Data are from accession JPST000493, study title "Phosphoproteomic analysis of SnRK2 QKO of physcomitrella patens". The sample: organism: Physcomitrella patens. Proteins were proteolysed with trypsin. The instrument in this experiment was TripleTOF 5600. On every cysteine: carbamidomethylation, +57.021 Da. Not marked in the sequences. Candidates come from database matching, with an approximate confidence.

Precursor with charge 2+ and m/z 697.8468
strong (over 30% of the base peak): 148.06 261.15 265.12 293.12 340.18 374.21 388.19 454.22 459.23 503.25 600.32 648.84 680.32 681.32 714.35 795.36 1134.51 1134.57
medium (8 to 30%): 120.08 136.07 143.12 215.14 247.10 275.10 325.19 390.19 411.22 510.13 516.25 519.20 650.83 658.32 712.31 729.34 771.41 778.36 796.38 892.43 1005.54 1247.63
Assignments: y2 = 261.15, y3 = 390.19, y5 = 600.32, y6 = 714.35, b2 = 293.12, b6 = 681.32, b7 = 795.36, b8 = 892.43, b10 = 1134.57, b11 = 1247.63, b2-H2O = 275.10, b3-H2O = 388.19, b4-H2O = 459.23, b5-H2O = 516.25, a2 = 265.12, internal-NPI = 325.19, immonium F = 120.08
Peptide candidates:
* EYLAGFNPIEIE - 0.99
Calculated mass: 1393.6765 Da
Error: +1.8 ppm
Explained intensity: 50%
Termini: one end was not made by the enzyme